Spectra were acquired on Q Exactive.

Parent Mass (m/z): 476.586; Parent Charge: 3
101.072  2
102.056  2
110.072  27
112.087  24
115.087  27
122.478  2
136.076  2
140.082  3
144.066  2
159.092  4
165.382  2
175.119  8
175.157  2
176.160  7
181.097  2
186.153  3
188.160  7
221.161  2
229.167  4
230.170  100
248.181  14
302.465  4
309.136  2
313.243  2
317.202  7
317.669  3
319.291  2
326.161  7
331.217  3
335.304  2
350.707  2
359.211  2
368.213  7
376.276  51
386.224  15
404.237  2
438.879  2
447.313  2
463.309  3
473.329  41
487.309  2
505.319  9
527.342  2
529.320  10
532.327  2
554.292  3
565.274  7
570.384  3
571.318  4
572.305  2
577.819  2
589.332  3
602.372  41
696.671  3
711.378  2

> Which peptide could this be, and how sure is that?
[TMT6plex]-SS[Phospho]WRPEK[TMT6plex] - 0.95

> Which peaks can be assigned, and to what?
376.28: y1 | 505.32: y2 | 602.37: y3 | 317.20: b1 | 487.31: y2-H2O | 386.22: b2-H3PO4 | 572.31: b3-H3PO4 | 102.06: immonium E | 112.09: immonium R-NH3 | 159.09: immonium W | 230.17: intact tag

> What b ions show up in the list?
b1.